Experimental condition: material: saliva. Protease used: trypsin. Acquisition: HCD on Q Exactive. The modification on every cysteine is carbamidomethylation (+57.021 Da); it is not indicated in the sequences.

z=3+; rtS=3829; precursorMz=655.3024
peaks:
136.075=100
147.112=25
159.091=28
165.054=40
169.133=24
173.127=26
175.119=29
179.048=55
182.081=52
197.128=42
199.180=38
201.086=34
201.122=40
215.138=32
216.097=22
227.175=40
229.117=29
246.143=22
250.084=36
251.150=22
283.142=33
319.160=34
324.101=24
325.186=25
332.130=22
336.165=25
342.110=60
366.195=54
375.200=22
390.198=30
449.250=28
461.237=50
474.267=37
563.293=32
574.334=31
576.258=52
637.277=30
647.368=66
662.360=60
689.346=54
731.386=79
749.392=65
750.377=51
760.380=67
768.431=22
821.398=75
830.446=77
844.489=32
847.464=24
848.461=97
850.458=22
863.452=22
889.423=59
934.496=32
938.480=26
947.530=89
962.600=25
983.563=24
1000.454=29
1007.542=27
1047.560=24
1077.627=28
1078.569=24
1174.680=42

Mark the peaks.
182.081	y1
342.110	y2
336.165	b3
449.250	b4
563.293	b5
662.360	b6
749.392	b7
375.200	b7^2
848.461	b8
947.530	b9
474.267	b9^2
1078.569	b10
324.101	y2-H2O
731.386	b7-H2O
366.195	b7-H2O^2
830.446	b8-H2O
332.130	int MAE
136.075	immonium Y

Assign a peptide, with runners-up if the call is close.
PTHINVSVVMAEADGTCY
Confidence: secure, 99%

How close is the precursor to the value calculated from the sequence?
Theoretical m/z 655.3011; mass error +1.9 ppm.

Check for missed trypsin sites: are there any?
The peptide contains none.